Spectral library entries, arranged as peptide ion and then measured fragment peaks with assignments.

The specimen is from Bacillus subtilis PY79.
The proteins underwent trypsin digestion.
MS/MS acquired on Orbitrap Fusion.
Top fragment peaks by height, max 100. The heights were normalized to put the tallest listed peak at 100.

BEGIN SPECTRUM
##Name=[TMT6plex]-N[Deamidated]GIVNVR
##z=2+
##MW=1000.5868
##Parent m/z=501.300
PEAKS
101.071 = 3
102.055 = 2
110.071 = 30
112.076 = 18
112.087 = 2 Imm-R-NH3
116.071 = 3
120.081 = 4
136.076 = 23
167.093 = 2
175.119 = 25 y1
176.160 = 9
186.124 = 4
188.160 = 8
195.088 = 6
213.637 = 3
214.119 = 6
230.170 = 63 intact tag
237.123 = 2
247.197 = 3
248.181 = 56
257.196 = 3
259.262 = 87
259.274 = 89
273.213 = 15
274.187 = 3 y2
283.140 = 3
301.151 = 2
301.207 = 4
311.146 = 3
315.177 = 7
317.203 = 10 a1
329.182 = 2
331.218 = 3
345.198 = 63 b1
354.178 = 2
371.204 = 6 y3-NH3
376.276 = 43
386.260 = 3
388.233 = 2 y3
394.258 = 3
396.235 = 2
399.198 = 5
400.276 = 2
402.219 = 7 b2
402.255 = 3
405.732 = 3
414.737 = 26
416.271 = 7
430.251 = 3
430.287 = 3
433.298 = 10
437.249 = 2
444.266 = 7
447.313 = 6
449.279 = 3
469.268 = 15
473.292 = 3
473.330 = 4
475.345 = 4
479.259 = 4
487.308 = 18
492.296 = 2 precursor-H2O++
497.292 = 3 b3-H2O
513.314 = 7
515.304 = 37 b3
518.351 = 8
539.340 = 17
545.315 = 5
563.351 = 2
570.357 = 5
586.378 = 5 a4
614.372 = 20 b4
619.822 = 3
640.236 = 2
640.381 = 3 y6-NH3
647.393 = 2
657.406 = 77 y6
660.342 = 10
683.387 = 5
685.383 = 4
700.421 = 5 a5
702.404 = 5
726.427 = 9
728.415 = 28 b5
737.395 = 3
754.425 = 3
755.407 = 3
762.377 = 3
770.463 = 2
772.432 = 11
779.394 = 3
784.452 = 2
799.484 = 3
803.452 = 6
813.438 = 4
826.445 = 9
843.465 = 42
894.522 = 7
920.503 = 7
1001.595 = 100 precursor
END SPECTRUM
Reliability: near certain, 99%

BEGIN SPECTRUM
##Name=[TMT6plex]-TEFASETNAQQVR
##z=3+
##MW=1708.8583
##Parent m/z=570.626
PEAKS
101.071 = 4 Imm-Q
102.055 = 14 Imm-E
110.072 = 6
120.081 = 23 Imm-F
136.076 = 9
141.103 = 5
158.093 = 7 y1-NH3
167.093 = 3
169.098 = 4
175.120 = 28 y1
176.160 = 6
189.088 = 4 int SE-CO
195.077 = 4
199.072 = 9 int SE-H2O
200.104 = 3 int AQ
213.088 = 8
216.099 = 5 int TN
217.083 = 7 int SE
227.103 = 5
230.171 = 31 intact tag
240.099 = 3
248.182 = 7
257.162 = 3 y2-NH3
259.269 = 92
274.188 = 13 y2
281.125 = 3
284.125 = 22
287.136 = 4 int TNA
300.120 = 5
331.219 = 12 b1
355.163 = 5
369.177 = 3
376.277 = 36
385.221 = 7 y3-NH3
397.209 = 6
398.169 = 5
402.247 = 22 y3
432.267 = 9 a2
447.315 = 23
460.262 = 88 b2
463.310 = 9
473.330 = 4
489.362 = 10
496.261 = 4
499.301 = 7
512.295 = 3 y4-H2O
513.280 = 9 y4-NH3
514.264 = 6
530.306 = 36 y4
531.263 = 3
538.291 = 22
538.792 = 37
562.290 = 5
564.317 = 4
576.357 = 18
579.336 = 24 a3
584.317 = 4 y5-NH3
589.320 = 4 b3-H2O
601.344 = 49 y5
602.446 = 4
603.405 = 4
607.331 = 100 b3
610.379 = 8
611.327 = 7
647.395 = 12
650.373 = 16 a4
655.318 = 4
678.368 = 77 b4
681.334 = 6 y12-H2O++
685.365 = 5
698.361 = 12 y6-NH3
715.387 = 55 y6
726.355 = 3
737.405 = 11 a5
747.390 = 49 b5-H2O
762.422 = 13
765.400 = 41 b5
799.409 = 12 y7-NH3
800.397 = 9
816.435 = 45 y7
833.459 = 9
866.447 = 12 a6
876.432 = 11 b6-H2O
894.443 = 31 b6
910.442 = 5
917.449 = 5
918.448 = 21
927.467 = 6 y8-H2O
928.455 = 8 y8-NH3
945.477 = 10 y8
977.482 = 10 b7-H2O
982.499 = 13
989.530 = 5
995.491 = 7 b7
1014.498 = 4 y9-H2O
1015.487 = 8 y9-NH3
1032.509 = 10 y9
1129.633 = 8
1191.656 = 5
1319.697 = 6
END SPECTRUM
Reliability: near certain, 99%

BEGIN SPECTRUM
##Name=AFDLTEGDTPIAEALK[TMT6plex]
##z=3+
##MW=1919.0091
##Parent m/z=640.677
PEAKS
102.055 = 23 Imm-E
110.072 = 6
120.081 = 57 Imm-F
136.076 = 11
145.061 = 9
173.093 = 9
175.120 = 24
179.082 = 5
183.150 = 12
185.165 = 17
187.145 = 22
191.118 = 18 a2
197.129 = 7
199.072 = 8
201.088 = 10
201.124 = 16
207.114 = 7
213.088 = 7
213.160 = 10
215.140 = 15
217.083 = 18
219.113 = 9 b2
229.119 = 14
230.171 = 54 intact tag
231.098 = 7
240.135 = 67
241.083 = 7
243.135 = 7
244.094 = 10
245.078 = 15
258.109 = 9
258.146 = 13
259.093 = 6
259.269 = 100
263.104 = 7
295.152 = 6
297.120 = 5
312.157 = 8
312.179 = 36
328.115 = 8
329.240 = 12
334.141 = 24 b3
345.142 = 10
346.126 = 6
346.185 = 13
357.215 = 11
358.162 = 6
371.169 = 6
376.277 = 92 y1
442.324 = 12
461.153 = 5
473.294 = 7
475.228 = 12
489.362 = 55 y2
490.321 = 12
505.322 = 7
521.249 = 13
536.225 = 5
538.275 = 81
560.399 = 35 y3
561.357 = 7
571.367 = 21
574.297 = 20
634.333 = 6
651.360 = 55
658.411 = 16
672.421 = 6 y4-NH3
687.381 = 13
689.442 = 21 y4
700.410 = 32
702.298 = 7
750.428 = 58
760.480 = 28 y5
801.459 = 8
802.462 = 15
809.355 = 7
816.423 = 8
829.453 = 30
830.457 = 64
863.513 = 32
932.402 = 5 b9-H2O
938.396 = 6
949.529 = 5
950.413 = 7 b9
963.491 = 6
970.617 = 8 y7
974.546 = 13
977.524 = 8
991.571 = 21
1050.525 = 24
1087.465 = 6
1106.597 = 21
1149.593 = 6
1207.645 = 12
1312.648 = 5
1356.674 = 5
1424.680 = 6
1441.688 = 7
1451.711 = 7
1838.876 = 15
END SPECTRUM
Reliability: near certain, 99%

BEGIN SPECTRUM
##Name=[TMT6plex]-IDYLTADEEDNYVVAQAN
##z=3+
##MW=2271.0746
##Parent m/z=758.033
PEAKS
101.071 = 4 Imm-Q
102.055 = 9 Imm-E
110.072 = 27
120.081 = 8
133.061 = 17 y1
136.076 = 21 Imm-Y
173.092 = 4
175.119 = 19
176.160 = 5
178.230 = 7
183.113 = 4
187.072 = 10 y2-NH3
197.129 = 7
200.104 = 9
201.124 = 10
213.088 = 6
215.140 = 8
217.083 = 5
229.119 = 11
230.078 = 5
230.171 = 40 intact tag
231.098 = 5
241.082 = 4
243.135 = 5
244.094 = 5
245.078 = 10
248.182 = 6
256.094 = 4
259.268 = 100
274.188 = 8
292.141 = 4
301.245 = 6
315.178 = 5
329.240 = 11
342.202 = 4
376.277 = 40
392.233 = 13
401.239 = 4
403.232 = 7
407.189 = 7
415.252 = 5
444.267 = 33
447.314 = 7
456.755 = 4
458.284 = 28 b2
475.346 = 6
486.289 = 10
487.273 = 14
489.362 = 6
557.352 = 14
569.327 = 7
587.338 = 32
593.353 = 4 a3
597.337 = 4
600.358 = 12
621.347 = 36 b3
630.359 = 8
670.437 = 4
672.425 = 4
683.396 = 9
700.422 = 22
701.406 = 20
706.435 = 6 a4
732.392 = 5
734.432 = 37 b4
783.458 = 11
785.463 = 20
791.455 = 5
801.469 = 14
817.469 = 20 b5-H2O
818.460 = 7
835.479 = 21 b5
858.471 = 28
879.461 = 15
886.512 = 6
888.508 = 8 b6-H2O
902.521 = 5
906.515 = 12 b6
912.502 = 5
930.513 = 31
931.528 = 5
957.540 = 11
994.488 = 19
1003.545 = 5
1021.543 = 30 b7
1040.586 = 10
1078.530 = 4
1093.556 = 13
1115.608 = 11
1150.587 = 10 b8
1158.627 = 5
1230.634 = 10
1231.615 = 6
1293.634 = 4
1298.679 = 5
1356.672 = 8
1385.691 = 4
1508.696 = 4 b11
1653.760 = 4 b12-H2O
1671.763 = 8 b12
END SPECTRUM
Reliability: near certain, 99%